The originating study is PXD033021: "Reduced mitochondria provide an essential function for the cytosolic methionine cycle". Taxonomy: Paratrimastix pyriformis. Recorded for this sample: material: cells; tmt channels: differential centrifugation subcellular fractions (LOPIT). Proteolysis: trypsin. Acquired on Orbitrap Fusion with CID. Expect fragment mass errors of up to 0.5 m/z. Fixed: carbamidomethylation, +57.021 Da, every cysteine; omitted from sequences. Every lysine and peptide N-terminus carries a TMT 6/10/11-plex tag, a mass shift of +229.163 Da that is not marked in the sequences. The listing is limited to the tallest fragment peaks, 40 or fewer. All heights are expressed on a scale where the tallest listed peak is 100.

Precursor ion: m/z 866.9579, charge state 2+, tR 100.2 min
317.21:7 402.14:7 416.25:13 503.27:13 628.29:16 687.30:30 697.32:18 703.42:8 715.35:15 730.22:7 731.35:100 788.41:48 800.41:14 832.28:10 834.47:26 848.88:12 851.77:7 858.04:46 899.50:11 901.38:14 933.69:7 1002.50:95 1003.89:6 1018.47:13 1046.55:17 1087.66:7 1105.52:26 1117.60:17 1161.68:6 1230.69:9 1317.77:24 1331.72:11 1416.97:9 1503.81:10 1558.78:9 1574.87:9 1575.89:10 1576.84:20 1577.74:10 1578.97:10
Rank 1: SVSLDTWSPEQVR
Estimated confidence: almost certain
Lower-ranked matches: none found
Chemical formula: C73[13C]4H122N19[15N]O25; Intensity explained: 63%; Bond coverage: 10 of 12; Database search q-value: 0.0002; Protein match: ARF GTPase activator (PAPYR_3241, A0ABQ8UN43); Position in protein: 65-77; Organism: Paratrimastix pyriformis
Peak annotations: 317.21 = b(1), 402.14 = y(3), 416.25 = b(2), 503.27 = b(3), 628.29 = y(5), 697.32 = y(6)-H2O, 703.42 = a(5), 715.35 = y(6), 731.35 = b(5), 858.04 = p-H2O^2+, 901.38 = y(7), 1002.50 = y(8), 1018.47 = b(7), 1087.66 = b(8)-H2O, 1105.52 = b(8), 1117.60 = y(9), 1230.69 = y(10), 1317.77 = y(11), 1331.72 = b(10), 1558.78 = b(12)